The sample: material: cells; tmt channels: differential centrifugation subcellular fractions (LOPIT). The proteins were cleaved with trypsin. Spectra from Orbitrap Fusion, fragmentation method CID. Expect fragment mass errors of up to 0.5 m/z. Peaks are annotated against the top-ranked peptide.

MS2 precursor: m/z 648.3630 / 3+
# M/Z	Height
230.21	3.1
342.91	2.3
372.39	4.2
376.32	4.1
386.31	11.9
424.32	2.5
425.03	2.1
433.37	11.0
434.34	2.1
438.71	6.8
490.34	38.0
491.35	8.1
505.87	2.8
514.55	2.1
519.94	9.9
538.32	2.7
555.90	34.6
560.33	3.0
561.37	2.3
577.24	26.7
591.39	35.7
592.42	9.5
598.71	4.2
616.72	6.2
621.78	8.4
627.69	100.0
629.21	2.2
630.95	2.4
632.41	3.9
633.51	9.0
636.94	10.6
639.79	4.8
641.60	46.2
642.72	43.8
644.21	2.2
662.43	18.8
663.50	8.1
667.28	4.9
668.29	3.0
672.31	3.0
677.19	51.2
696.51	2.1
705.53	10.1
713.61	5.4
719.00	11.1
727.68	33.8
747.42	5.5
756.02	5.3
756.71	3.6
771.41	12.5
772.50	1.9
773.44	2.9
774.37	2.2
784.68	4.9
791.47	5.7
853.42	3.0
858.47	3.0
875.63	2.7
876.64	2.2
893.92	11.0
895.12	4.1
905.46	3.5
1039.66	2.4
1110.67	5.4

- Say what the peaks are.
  {"376.32": "y1", "386.31": "b1", "433.37": "y2", "434.34": "y2 isotope", "490.34": "y3", "491.35": "y3 isotope", "519.94": "b6++", "577.24": "b7++", "591.39": "y4", "592.42": "y4 isotope", "641.60": "b8++", "662.43": "y5", "663.50": "y5 isotope", "677.19": "b9++", "727.68": "b10++", "756.02": "b11++", "773.44": "y6-H2O", "791.47": "y6", "875.63": "b5", "905.46": "y7"}

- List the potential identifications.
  {"(+229.16)-RINVYYNEATGGK(+229.16)": "firm"}